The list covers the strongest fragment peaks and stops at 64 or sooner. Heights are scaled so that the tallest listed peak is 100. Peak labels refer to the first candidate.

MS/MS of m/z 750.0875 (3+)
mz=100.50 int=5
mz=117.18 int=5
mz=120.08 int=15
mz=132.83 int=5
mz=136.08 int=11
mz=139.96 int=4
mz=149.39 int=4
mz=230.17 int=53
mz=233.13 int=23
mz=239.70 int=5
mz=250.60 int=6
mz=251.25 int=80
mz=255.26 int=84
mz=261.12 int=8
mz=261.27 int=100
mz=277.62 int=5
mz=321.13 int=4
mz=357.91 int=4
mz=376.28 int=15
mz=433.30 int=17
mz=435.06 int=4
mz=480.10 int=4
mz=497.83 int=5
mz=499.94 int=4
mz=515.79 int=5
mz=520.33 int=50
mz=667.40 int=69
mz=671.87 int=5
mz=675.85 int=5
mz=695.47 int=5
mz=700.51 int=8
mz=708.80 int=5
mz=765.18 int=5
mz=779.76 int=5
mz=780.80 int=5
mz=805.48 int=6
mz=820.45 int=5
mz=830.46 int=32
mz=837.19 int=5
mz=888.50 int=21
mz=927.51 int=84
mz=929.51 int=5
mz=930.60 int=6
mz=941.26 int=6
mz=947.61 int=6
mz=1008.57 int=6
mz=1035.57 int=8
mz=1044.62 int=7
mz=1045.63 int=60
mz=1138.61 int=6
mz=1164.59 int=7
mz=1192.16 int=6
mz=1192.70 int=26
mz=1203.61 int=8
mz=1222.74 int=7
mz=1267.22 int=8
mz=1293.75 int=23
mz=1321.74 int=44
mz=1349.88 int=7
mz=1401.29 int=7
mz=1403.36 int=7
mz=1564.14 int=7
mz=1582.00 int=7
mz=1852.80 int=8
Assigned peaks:
376.28,y1 +K[TMT6plex]
433.30,y2 +G
520.33,y3 +S
667.40,y4 +F
830.46,y5 +Y
927.51,y6 +P
1203.61,y8 +FE
700.51,b2 +[TMT6plex]-LK[TMT6plex]
930.60,b4 +TE
1045.63,b5 +D
1192.70,b6 +F
1321.74,b7 +E
1293.75,a7
233.13,int(PY-28)
261.12,int(PY)
120.08,imm(F)
136.08,imm(Y)
230.17,tag ion
Candidate peptides:
1. [TMT6plex]-LK[TMT6plex]TEDFEPYFSGK[TMT6plex] (prob. 0.99)
Molecular formula: C97[13C]12H165N18[15N]3O29; Theoretical neutral mass: 2247.2396 Da; Mass error: +0.5 ppm; Share of listed intensity explained: 51%; Bond coverage: 10 of 12; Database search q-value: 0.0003; Protein: Cilia- and flagella-associated protein 299 (MGAL_10B025082, A0A8B6FJS1); Protein positions: 135-147; Observed mass: 2247.241 Da

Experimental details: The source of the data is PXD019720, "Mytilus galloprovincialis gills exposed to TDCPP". This one is from Mytilus galloprovincialis. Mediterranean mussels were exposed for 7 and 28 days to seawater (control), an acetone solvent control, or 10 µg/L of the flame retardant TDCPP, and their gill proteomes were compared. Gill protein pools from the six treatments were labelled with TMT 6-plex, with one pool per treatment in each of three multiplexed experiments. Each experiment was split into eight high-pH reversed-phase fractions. Protein digestion was performed with trypsin. What were the spectra measured on? LTQ Orbitrap Elite.